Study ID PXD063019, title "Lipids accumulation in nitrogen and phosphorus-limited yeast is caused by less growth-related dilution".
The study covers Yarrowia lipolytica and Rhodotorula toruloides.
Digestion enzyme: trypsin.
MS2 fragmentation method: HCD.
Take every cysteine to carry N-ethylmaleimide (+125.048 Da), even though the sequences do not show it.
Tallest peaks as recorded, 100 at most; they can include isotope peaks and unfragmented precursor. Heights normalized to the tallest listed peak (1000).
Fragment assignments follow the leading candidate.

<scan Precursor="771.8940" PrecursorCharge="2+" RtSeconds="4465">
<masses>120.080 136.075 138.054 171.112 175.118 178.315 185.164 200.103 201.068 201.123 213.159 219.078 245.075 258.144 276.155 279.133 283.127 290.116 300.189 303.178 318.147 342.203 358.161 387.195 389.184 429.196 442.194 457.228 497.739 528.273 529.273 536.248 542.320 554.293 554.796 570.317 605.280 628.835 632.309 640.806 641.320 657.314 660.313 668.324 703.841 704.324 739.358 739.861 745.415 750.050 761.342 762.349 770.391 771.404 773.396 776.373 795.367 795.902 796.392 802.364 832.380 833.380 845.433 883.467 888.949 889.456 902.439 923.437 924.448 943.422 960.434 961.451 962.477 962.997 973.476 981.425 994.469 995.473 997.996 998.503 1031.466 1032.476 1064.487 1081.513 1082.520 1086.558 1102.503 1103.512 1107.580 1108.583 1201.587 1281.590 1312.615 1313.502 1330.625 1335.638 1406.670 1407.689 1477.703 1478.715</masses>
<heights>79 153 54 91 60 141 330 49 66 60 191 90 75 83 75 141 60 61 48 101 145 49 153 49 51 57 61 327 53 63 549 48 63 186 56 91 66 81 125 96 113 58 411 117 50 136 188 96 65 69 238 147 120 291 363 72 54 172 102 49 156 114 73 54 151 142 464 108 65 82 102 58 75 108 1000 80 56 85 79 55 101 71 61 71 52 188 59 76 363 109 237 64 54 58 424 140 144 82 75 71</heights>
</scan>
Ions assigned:
175.118 y1
303.178 y3
529.273 y5
660.313 y6
902.439 y8
973.476 y9
1086.558 y10
1201.587 y11
1330.625 y12
213.159 b2
342.203 b3
457.228 b4
570.317 b5
883.467 b8
1312.615 y12-H2O
185.164 a2
542.320 a5
358.161 int IED
429.196 int EDIA
Candidate: VIEDIAELMPEGAR
Conf.: 99%
Monoisotopic mass: 1541.7759 Da
Precursor mass error: -1.6 ppm
Share of listed intensity explained: 37%
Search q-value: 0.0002
Observed mass: 1541.773 Da